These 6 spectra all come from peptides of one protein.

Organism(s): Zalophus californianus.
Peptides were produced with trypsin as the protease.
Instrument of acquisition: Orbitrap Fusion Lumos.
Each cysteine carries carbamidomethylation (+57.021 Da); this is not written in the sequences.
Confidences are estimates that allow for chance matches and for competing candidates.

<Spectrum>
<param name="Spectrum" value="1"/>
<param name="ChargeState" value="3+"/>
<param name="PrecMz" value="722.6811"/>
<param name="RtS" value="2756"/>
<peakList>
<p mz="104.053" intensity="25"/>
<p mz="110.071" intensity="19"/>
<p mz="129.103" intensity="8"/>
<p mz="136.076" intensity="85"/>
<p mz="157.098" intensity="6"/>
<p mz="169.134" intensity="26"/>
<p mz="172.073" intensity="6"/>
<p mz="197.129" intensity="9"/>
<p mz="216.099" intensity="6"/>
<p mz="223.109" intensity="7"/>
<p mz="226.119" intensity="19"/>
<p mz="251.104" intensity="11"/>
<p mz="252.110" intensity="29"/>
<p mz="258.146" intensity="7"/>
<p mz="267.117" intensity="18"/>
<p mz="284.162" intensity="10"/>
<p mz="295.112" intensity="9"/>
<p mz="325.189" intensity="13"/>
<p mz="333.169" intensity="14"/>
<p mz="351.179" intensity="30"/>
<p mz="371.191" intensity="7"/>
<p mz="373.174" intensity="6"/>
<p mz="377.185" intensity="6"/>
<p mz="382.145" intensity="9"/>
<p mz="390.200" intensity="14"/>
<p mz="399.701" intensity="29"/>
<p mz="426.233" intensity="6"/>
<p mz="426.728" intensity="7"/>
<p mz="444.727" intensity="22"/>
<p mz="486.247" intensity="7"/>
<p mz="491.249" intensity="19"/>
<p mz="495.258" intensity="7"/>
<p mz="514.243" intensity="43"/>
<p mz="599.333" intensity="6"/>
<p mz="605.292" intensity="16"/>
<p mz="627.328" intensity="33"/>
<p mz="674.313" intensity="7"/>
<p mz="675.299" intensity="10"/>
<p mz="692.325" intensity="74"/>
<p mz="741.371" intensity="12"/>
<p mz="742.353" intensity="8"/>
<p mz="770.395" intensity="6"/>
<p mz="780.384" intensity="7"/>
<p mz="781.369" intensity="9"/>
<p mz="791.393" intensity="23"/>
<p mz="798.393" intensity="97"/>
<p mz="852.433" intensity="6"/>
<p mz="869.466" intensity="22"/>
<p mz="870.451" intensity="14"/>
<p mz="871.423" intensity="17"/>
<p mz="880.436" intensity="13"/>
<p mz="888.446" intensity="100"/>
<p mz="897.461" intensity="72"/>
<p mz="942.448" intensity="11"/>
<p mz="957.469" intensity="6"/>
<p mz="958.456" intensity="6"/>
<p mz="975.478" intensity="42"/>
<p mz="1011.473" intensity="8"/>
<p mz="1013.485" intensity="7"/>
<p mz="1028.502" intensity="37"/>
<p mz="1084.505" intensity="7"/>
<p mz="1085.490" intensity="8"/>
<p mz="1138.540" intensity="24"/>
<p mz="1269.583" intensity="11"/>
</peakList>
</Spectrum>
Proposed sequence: HNVYINGVMYSPVSNTNEK
Certainty: near certain
Ions assigned: 390.200 (y3), 491.249 (y4), 605.292 (y5), 692.325 (y6), 791.393 (y7), 888.446 (y8), 444.727 (y8(2+)), 975.478 (y9), 1138.540 (y10), 1269.583 (y11), 252.110 (b2), 351.179 (b3), 514.243 (b4), 627.328 (b5), 741.371 (b6), 371.191 (b6(2+)), 798.393 (b7), 399.701 (b7(2+)), 897.461 (b8), 1028.502 (b9), 129.103 (y1-H2O), 258.146 (y2-H2O), 373.174 (y3-NH3), 674.313 (y6-H2O), 675.299 (y6-NH3), 871.423 (y8-NH3), 957.469 (y9-H2O), 958.456 (y9-NH3), 333.169 (b3-H2O), 780.384 (b7-H2O), 880.436 (b8-NH3), 1011.473 (b9-NH3), 486.247 (a4), 599.333 (a5), 770.395 (a7), 869.466 (a8), 157.098 (internal GV), 169.134 (internal PV-CO), 172.073 (internal NG), 197.129 (internal PV), 216.099 (internal NT), 223.109 (internal YS-CO), 251.104 (internal YS), 267.117 (internal MY-CO), 284.162 (internal SPV), 295.112 (internal MY), 377.185 (internal NVY), 382.145 (internal MYS), 104.053 (Imm-M), 110.071 (Imm-H), 136.076 (Imm-Y)

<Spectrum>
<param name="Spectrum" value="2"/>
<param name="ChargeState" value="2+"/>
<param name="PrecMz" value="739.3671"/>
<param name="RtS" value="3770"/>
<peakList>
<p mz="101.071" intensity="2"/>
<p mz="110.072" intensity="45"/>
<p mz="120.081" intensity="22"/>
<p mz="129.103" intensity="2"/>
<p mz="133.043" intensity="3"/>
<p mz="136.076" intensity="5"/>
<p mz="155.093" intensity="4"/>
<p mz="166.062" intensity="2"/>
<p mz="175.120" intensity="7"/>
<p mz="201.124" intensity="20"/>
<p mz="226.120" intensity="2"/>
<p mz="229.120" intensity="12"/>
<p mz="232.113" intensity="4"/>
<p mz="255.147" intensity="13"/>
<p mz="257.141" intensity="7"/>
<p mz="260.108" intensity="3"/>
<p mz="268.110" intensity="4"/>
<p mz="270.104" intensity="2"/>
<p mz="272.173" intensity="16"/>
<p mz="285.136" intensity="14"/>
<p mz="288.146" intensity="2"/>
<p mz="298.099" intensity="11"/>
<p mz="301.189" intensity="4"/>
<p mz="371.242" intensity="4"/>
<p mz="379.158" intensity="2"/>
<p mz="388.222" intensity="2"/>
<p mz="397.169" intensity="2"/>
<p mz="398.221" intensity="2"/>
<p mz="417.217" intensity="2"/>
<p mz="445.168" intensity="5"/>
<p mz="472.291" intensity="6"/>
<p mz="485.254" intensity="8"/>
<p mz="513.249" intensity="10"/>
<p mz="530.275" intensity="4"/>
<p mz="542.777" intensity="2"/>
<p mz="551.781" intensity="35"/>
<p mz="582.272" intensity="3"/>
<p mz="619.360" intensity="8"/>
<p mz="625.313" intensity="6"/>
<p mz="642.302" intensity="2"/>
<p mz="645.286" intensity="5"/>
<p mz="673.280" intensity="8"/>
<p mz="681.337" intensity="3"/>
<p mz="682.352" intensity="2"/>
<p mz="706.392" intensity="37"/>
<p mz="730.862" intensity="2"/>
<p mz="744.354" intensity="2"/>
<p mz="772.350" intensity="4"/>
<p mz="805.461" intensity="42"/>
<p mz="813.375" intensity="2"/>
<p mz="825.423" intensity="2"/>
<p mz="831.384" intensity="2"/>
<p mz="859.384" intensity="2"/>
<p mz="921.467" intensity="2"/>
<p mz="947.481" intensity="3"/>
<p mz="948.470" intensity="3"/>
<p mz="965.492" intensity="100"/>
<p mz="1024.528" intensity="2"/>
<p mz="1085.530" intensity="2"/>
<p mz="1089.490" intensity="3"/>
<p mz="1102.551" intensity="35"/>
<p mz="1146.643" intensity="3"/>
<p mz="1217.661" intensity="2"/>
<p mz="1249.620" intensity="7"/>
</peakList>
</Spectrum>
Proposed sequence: DLFHCVSFTVPR
Certainty: near certain
Ions assigned: 175.120 (y1), 272.173 (y2), 371.242 (y3), 472.291 (y4), 619.360 (y5), 706.392 (y6), 805.461 (y7), 965.492 (y8), 1102.551 (y9), 551.781 (y9(2+)), 1249.620 (y10), 625.313 (y10(2+)), 229.120 (b2), 513.249 (b4), 673.280 (b5), 772.350 (b6), 859.384 (b7), 255.147 (y2-NH3), 947.481 (y8-H2O), 948.470 (y8-NH3), 1085.530 (y9-NH3), 542.777 (y9-H2O(2+)), 1089.490 (b9-H2O), 201.124 (a2), 485.254 (a4), 645.286 (a5), 744.354 (a6), 831.384 (a7), 730.862 (precursor-NH3(2+)), 232.113 (internal CV-CO), 257.141 (internal FH-CO), 260.108 (internal CV), 270.104 (internal HC-CO), 285.136 (internal FH), 298.099 (internal HC), 397.169 (internal HCV), 398.221 (internal LFH), 445.168 (internal FHC), 110.072 (Imm-H), 120.081 (Imm-F), 133.043 (Imm-C(cam))

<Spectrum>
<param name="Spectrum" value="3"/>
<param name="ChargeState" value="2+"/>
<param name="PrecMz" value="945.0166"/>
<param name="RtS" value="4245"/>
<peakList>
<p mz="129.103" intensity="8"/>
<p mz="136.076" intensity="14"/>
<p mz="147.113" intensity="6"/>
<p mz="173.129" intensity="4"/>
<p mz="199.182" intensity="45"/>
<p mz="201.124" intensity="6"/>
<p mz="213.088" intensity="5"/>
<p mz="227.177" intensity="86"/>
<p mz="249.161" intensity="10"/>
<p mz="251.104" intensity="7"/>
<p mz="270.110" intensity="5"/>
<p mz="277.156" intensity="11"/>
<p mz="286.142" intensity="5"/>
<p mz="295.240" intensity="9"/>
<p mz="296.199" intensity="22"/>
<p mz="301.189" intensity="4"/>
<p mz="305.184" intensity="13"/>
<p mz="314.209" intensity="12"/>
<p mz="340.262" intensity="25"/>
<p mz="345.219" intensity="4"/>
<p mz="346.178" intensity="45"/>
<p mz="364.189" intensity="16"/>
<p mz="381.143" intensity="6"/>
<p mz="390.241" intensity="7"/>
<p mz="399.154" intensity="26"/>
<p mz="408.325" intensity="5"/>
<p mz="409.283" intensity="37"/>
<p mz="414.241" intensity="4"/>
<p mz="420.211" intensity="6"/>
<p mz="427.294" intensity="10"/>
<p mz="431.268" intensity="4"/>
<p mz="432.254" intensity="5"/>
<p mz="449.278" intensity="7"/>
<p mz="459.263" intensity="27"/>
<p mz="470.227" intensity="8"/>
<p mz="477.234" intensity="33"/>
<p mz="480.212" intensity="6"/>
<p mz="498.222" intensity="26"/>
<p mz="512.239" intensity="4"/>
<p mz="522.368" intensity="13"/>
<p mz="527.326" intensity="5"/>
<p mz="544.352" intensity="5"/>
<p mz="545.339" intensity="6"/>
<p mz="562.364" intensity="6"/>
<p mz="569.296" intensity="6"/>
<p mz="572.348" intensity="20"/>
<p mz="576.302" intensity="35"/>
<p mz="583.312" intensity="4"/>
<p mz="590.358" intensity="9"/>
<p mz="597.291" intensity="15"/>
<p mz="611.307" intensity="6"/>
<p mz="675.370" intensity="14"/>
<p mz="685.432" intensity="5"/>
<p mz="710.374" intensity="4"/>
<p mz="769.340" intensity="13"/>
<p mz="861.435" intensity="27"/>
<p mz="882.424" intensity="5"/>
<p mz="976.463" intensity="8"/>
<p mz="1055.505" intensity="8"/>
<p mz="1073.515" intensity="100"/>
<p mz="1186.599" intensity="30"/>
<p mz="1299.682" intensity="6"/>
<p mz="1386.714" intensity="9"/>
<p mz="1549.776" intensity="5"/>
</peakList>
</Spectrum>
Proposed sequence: LLIYSILPDGEVVGDSAK
Certainty: near certain
Ions assigned: 147.113 (y1), 305.184 (y3), 420.211 (y4), 477.234 (y5), 576.302 (y6), 675.370 (y7), 861.435 (y9), 976.463 (y10), 1073.515 (y11), 1186.599 (y12), 1299.682 (y13), 1386.714 (y14), 1549.776 (y15), 227.177 (b2), 340.262 (b3), 590.358 (b5), 129.103 (y1-H2O), 201.124 (y2-NH3), 1055.505 (y11-H2O), 572.348 (b5-H2O), 685.432 (b6-H2O), 199.182 (a2), 562.364 (a5), 213.088 (internal PD), 249.161 (internal IY-CO), 251.104 (internal YS), 270.110 (internal PDG), 277.156 (internal IY), 286.142 (internal GEV), 296.199 (internal SIL-H2O), 314.209 (internal SIL), 346.178 (internal IYS-H2O), 364.189 (internal IYS), 390.241 (internal LIY), 399.154 (internal PDGE), 498.222 (internal PDGEV), 597.291 (internal PDGEVV), 136.076 (Imm-Y)

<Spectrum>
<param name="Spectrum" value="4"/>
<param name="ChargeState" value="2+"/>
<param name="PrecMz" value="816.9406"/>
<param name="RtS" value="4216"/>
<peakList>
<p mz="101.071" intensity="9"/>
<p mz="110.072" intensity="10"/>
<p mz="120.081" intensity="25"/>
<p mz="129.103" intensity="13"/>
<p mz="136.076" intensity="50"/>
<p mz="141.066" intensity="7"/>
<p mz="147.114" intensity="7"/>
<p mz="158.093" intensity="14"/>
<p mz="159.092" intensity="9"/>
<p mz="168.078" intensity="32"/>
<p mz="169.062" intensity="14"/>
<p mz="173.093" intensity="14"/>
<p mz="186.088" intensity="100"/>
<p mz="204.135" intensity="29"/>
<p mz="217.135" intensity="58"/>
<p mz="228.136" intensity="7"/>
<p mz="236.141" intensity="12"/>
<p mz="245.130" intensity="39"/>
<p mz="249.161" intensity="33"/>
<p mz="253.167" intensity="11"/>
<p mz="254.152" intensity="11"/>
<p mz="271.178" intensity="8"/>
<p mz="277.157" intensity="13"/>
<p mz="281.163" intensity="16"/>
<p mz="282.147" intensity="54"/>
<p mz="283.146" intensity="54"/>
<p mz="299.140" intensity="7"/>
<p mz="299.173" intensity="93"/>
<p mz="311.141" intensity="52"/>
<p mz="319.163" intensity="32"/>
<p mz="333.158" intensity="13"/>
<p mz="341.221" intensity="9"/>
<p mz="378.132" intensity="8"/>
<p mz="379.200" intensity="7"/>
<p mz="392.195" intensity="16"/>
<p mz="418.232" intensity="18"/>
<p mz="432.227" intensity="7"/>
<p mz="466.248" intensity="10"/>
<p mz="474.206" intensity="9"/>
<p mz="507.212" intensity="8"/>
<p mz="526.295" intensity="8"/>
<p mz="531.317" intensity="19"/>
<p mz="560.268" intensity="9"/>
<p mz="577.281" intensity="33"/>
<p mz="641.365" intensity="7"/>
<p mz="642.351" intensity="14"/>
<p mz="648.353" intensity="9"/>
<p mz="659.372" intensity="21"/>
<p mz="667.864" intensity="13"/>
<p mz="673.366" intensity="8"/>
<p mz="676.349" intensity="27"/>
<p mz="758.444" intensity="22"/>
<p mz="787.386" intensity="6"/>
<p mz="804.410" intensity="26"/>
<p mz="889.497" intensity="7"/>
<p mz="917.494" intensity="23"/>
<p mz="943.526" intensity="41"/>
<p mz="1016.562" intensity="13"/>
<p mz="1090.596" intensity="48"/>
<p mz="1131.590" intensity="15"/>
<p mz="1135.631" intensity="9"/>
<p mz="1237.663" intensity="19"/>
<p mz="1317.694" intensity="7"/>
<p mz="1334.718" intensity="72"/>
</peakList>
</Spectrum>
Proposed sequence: QGIPFFGQVQLVDGK
Certainty: near certain
Ions assigned: 147.114 (y1), 204.135 (y2), 319.163 (y3), 418.232 (y4), 531.317 (y5), 659.372 (y6), 758.444 (y7), 943.526 (y9), 1090.596 (y10), 1237.663 (y11), 1334.718 (y12), 667.864 (y12(2+)), 186.088 (b2), 299.173 (b3), 129.103 (y1-H2O), 641.365 (y6-H2O), 642.351 (y6-NH3), 1317.694 (y12-NH3), 168.078 (b2-H2O), 169.062 (b2-NH3), 281.163 (b3-H2O), 282.147 (b3-NH3), 379.200 (b4-NH3), 101.071 (a1), 158.093 (a2), 271.178 (a3), 217.135 (internal PF-CO), 228.136 (internal QV), 245.130 (internal PF), 333.158 (internal FGQ), 341.221 (internal VQL), 432.227 (internal FGQV), 577.281 (internal PFFGQ), 676.349 (internal PFFGQV), 120.081 (Imm-F)

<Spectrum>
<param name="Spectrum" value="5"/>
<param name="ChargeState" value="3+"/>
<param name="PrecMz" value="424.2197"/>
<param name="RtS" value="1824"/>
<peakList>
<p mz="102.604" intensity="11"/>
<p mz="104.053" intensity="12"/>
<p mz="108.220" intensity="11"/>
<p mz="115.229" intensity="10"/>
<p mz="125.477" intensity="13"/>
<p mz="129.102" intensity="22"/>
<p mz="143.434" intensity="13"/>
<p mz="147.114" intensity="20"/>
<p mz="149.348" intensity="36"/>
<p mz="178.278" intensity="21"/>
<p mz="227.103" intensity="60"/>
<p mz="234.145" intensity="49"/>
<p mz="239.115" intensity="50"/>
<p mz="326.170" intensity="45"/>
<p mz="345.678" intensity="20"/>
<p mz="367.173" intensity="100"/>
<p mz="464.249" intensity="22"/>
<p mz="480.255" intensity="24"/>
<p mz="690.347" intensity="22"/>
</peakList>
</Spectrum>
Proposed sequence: THQLTPEVMSK
Certainty: near certain
Ions assigned: 147.114 (y1), 234.145 (y2), 464.249 (y4), 690.347 (y6), 345.678 (y6(2+)), 239.115 (b2), 367.173 (b3), 480.255 (b4), 129.102 (y1-H2O), 227.103 (internal PE), 326.170 (internal PEV), 104.053 (Imm-M)

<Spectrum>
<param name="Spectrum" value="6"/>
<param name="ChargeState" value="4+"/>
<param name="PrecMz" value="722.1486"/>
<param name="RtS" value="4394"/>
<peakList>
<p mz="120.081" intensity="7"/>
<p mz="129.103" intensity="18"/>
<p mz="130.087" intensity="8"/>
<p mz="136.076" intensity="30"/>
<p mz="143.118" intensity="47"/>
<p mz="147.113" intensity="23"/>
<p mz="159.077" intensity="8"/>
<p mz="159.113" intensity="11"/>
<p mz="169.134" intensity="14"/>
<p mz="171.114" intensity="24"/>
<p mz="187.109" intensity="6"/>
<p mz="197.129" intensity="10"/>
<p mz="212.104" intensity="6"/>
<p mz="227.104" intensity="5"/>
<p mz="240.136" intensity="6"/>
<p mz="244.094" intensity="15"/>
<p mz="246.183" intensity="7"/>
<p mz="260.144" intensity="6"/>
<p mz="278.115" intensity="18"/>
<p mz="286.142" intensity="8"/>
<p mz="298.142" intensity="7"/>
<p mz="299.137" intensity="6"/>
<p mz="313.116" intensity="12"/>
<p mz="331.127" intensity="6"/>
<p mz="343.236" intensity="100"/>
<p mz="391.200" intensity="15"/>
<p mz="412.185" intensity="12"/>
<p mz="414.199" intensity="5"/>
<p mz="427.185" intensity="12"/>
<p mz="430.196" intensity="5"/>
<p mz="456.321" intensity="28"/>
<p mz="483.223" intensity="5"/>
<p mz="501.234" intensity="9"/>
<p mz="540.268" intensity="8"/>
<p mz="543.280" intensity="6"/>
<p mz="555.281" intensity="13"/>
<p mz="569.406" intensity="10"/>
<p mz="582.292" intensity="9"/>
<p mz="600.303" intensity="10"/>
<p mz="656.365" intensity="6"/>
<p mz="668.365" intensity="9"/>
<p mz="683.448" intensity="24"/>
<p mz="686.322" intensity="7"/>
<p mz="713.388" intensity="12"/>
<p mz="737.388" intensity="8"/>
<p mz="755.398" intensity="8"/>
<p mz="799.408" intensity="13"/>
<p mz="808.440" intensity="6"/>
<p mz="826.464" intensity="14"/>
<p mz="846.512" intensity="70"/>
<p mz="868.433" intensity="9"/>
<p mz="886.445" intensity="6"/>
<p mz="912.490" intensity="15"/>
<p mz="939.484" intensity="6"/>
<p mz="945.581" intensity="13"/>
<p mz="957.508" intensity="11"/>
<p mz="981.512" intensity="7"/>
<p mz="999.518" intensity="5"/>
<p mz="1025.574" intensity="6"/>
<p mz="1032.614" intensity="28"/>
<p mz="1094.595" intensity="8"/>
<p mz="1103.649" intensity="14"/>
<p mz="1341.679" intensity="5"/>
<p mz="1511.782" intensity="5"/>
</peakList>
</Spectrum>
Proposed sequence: AVDQSVLLMKPEAELSAASVYNLLPVK
Certainty: near certain
Ions assigned: 147.113 (y1), 246.183 (y2), 343.236 (y3), 456.321 (y4), 569.406 (y5), 683.448 (y6), 846.512 (y7), 945.581 (y8), 1032.614 (y9), 1103.649 (y10), 171.114 (b2), 286.142 (b3), 414.199 (b4), 501.234 (b5), 600.303 (b6), 713.388 (b7), 826.464 (b8), 957.508 (b9), 1511.782 (b14), 129.103 (y1-H2O), 130.087 (y1-NH3), 483.223 (b5-H2O), 582.292 (b6-H2O), 143.118 (a2), 159.077 (internal SA), 159.113 (internal SV-CO), 169.134 (internal PV-CO), 187.109 (internal SV), 197.129 (internal PV), 227.104 (internal PE), 244.094 (internal DQ), 260.144 (internal MK), 278.115 (internal YN), 298.142 (internal PEA), 313.116 (internal DQS-H2O), 331.127 (internal DQS), 391.200 (internal YNL), 427.185 (internal PEAE), 430.196 (internal VDQS), 540.268 (internal PEAEL), 136.076 (Imm-Y)

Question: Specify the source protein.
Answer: Alpha-2-macroglobulin (LOC113922167, A0A6J2D0A8).

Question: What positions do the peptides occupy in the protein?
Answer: DLFHCVSFTVPR (82-93), QGIPFFGQVQLVDGK (361-375), LLIYSILPDGEVVGDSAK (540-557), AVDQSVLLMKPEAELSAASVYNLLPVK (599-625), HNVYINGVMYSPVSNTNEK (648-666), THQLTPEVMSK (994-1004).

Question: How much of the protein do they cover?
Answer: The peptides include 102 of the 1480 residues of the protein (7%).